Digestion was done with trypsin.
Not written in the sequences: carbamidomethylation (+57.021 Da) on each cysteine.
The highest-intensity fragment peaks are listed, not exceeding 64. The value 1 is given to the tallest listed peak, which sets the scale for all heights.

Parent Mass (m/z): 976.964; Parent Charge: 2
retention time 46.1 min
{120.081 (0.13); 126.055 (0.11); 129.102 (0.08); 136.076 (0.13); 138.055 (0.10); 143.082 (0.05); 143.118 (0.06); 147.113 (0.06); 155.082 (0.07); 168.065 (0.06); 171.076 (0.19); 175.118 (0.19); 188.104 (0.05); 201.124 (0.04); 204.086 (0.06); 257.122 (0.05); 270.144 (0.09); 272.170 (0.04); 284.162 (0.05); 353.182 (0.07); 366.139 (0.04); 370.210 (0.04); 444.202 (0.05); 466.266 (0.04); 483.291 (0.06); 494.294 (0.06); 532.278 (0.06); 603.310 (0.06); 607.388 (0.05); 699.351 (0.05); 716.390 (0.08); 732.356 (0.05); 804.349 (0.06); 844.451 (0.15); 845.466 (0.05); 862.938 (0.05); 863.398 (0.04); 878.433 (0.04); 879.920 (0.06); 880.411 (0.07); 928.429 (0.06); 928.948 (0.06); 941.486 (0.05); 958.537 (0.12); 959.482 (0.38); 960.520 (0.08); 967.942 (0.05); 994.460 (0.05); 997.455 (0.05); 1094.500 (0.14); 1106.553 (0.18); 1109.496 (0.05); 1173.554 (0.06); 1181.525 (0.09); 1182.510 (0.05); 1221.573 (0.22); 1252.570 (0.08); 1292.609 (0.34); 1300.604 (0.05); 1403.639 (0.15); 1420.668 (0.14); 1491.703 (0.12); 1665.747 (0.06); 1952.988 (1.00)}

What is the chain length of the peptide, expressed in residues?
The peptide has 18 residues.

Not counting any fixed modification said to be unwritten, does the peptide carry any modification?
Yes, namely deamidation on N11.

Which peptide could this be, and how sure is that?
#1 SSLSSAQADFN[+0.9840]QLAELDR - 98%

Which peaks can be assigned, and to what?
120.081 F immonium, 175.118 y1+, 201.124 int SL, 270.144 b3-H2O+, 444.202 b5-H2O+, 532.278 y4+, 603.310 y5+, 716.390 y6+, 732.356 b8+, 844.451 y7+, 941.486 y8-H2O+, 959.482 y8+, 967.942 precursor-H2O++, 994.460 b10+, 1106.553 y9+, 1109.496 b11+, 1221.573 y10+, 1292.609 y11+, 1403.639 b14-H2O+, 1420.668 y12+, 1491.703 y13+, 1665.747 y15+

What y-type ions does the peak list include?
y1, y4, y5, y6, y7, y8, y9, y10, y11, y12, y13 and y15.

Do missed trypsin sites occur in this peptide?
The peptide contains none.

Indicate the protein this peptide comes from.
Spectrin alpha chain, non-erythrocytic 1 (SPTAN1, Q13813), residues 2138 to 2155.

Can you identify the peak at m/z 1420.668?
m/z: 1420.668 | Ion: y12+ | Description: the last 12 residues (QADFNQLAELDR), charge 1+